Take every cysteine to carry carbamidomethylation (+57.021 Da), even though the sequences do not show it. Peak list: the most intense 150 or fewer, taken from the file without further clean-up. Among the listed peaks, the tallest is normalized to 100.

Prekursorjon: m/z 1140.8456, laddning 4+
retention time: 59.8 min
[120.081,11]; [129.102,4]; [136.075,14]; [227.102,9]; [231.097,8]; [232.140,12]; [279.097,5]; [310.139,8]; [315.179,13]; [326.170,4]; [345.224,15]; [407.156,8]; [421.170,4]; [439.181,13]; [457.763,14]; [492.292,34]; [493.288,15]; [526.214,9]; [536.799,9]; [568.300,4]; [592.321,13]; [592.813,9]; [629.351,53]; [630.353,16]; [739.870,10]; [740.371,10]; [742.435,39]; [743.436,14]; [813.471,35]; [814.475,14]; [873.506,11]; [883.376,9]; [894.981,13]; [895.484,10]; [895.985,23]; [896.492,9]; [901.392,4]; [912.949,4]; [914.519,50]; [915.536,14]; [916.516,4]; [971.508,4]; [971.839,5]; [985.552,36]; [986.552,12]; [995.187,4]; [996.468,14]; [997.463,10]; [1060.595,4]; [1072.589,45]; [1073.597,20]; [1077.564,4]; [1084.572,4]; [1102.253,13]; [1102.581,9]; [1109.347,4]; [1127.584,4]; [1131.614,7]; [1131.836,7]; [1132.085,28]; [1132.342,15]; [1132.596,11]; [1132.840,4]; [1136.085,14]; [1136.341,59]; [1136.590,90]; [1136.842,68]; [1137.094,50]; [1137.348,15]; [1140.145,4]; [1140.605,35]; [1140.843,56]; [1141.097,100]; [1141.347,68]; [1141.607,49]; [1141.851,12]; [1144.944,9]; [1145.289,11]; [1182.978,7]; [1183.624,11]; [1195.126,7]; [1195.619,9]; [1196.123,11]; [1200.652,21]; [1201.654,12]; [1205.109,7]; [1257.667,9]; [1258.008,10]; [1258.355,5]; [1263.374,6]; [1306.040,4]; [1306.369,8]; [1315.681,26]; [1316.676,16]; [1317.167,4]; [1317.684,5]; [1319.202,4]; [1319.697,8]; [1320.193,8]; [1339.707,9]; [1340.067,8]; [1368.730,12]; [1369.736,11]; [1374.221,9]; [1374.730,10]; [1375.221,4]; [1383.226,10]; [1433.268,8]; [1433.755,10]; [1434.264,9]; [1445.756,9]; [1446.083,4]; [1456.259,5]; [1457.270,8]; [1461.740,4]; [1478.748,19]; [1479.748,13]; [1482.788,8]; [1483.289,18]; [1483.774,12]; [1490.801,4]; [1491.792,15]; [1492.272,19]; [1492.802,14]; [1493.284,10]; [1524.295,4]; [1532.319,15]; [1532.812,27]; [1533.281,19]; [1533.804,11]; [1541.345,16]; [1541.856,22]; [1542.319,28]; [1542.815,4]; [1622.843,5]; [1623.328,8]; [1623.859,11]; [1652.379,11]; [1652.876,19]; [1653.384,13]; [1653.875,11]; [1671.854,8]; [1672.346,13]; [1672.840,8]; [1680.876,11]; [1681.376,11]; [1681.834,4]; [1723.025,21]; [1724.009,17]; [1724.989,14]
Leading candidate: EPTESTQQLNKPEVLEVTLNRPFLFAVYDQSATALHFLGR at M+1
ID confidence: 0.70
Competing matches: EPTESTQQLN[Deamidated]KPEVLEVTLNRPFLFAVYDQSATALHFLGR, probability 0.15
A deamidated peptide is hard to tell from a heavier isotope of the unmodified one.
Protein match: Angiotensinogen (AGT, P01019)
Residues: 429-468
Species: Homo sapiens
Precursor neutral mass: 4559.353 Da (M+1 peak)
Ions assigned for the leading candidate: 232.140 is y2 +GR; 345.224 is y3 +L; 492.292 is y4 +F; 629.351 is y5 +H; 315.179 is y5++; 742.435 is y6 +L; 813.471 is y7 +A; 914.519 is y8 +T; 457.763 is y8++; 985.552 is y9 +A; 493.288 is y9++; 1072.589 is y10 +S; 536.799 is y10++; 1200.652 is y11 +Q; 1315.681 is y12 +D; 1478.748 is y13 +Y; 739.870 is y13++; 1319.202 is y23++; 1368.730 is y24++ +V; 1433.268 is y25++ +E; 1652.379 is y29++; 227.102 is b2 +EP; 901.392 is b8; 1456.259 is b25++; 1491.792 is b26++ +A; 1622.843 is b28++ +VY; 1183.624 is y11-NH3; 592.321 is y11-NH3++; 310.139 is b3-H2O; 439.181 is b4-H2O; 526.214 is b5-H2O; 883.376 is b8-H2O; 996.468 is b9-H2O; 1195.126 is b21-H2O++; 1374.221 is b24-NH3++; 1482.788 is b26-H2O++; 1532.319 is b27-H2O++; 1671.854 is b29-NH3++; 1136.085 is precursor-H2O++++; 1136.341 is precursor-NH3++++; 231.097 is int. TE; 279.097 is int. YD; 326.170 is int. PEV; 407.156 is int. YDQ; 568.300 is int. PEVLE; 120.081 is imm F; 136.075 is imm Y; 630.353 is y5 isotope; 740.371 is y13++ isotope; 743.436 is y6 isotope; 814.475 is y7 isotope; 986.552 is y9 isotope; 997.463 is b9-H2O isotope; 1073.597 is y10 isotope; 1136.590 is precursor-NH3++++ isotope; 1136.842 is precursor-NH3++++ 2nd isotope; 1137.094 is precursor-NH3++++ 3rd isotope; 1195.619 is b21-H2O++ isotope; 1196.123 is b21-H2O++ 2nd isotope; 1201.654 is y11 isotope; 1316.676 is y12 isotope; 1317.684 is y12 2nd isotope; 1319.697 is y23++ isotope; 1320.193 is y23++ 2nd isotope; 1374.730 is b24-NH3++ isotope; 1375.221 is b24-NH3++ 2nd isotope; 1479.748 is y13 isotope; 1483.289 is b26-H2O++ isotope; 1532.812 is b27-H2O++ isotope; 1652.876 is y29++ isotope; 1653.384 is y29++ 2nd isotope; 1653.875 is y29++ 3rd isotope; 1672.346 is b29-NH3++ isotope; 1672.840 is b29-NH3++ 2nd isotope

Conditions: The sample is from Homo sapiens. Proteins were subjected to digestion with trypsin. The method of fragmentation was HCD.